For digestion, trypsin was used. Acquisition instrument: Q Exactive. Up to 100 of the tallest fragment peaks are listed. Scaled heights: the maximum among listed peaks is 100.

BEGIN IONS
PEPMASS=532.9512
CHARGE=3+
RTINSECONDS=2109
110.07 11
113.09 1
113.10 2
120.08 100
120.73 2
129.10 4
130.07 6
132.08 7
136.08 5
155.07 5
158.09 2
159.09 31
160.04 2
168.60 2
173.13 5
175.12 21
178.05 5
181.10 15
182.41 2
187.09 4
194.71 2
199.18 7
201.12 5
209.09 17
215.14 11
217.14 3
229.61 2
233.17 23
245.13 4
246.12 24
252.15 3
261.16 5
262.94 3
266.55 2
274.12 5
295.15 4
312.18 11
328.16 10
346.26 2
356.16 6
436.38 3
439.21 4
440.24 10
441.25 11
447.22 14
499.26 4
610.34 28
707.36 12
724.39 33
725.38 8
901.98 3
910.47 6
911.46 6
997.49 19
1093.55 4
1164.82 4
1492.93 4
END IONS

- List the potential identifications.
  EPFLISWNGLQHR [high]

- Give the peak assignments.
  [(175.12, "y1 +R"), (312.18, "y2 +H"), (440.24, "y3 +Q"), (610.34, "y5 +GL"), (724.39, "y6 +N"), (910.47, "y7 +W"), (997.49, "y8 +S"), (499.26, "y8++"), (158.09, "y1-NH3"), (295.15, "y2-NH3"), (707.36, "y6-NH3"), (447.22, "y7-NH3++"), (1093.55, "y9-NH3"), (209.09, "b2-H2O"), (356.16, "b3-H2O"), (173.13, "internal-IS-CO"), (201.12, "internal-IS"), (217.14, "internal-PF-CO"), (233.17, "internal-FL-CO"), (245.13, "internal-PF"), (246.12, "internal-SW-CO"), (261.16, "internal-FL"), (274.12, "internal-SW"), (110.07, "H immonium"), (120.08, "F immonium"), (159.09, "W immonium"), (911.46, "y7 13C")]

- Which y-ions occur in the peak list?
  y1, y2, y3, y5, y6, y7 and y8.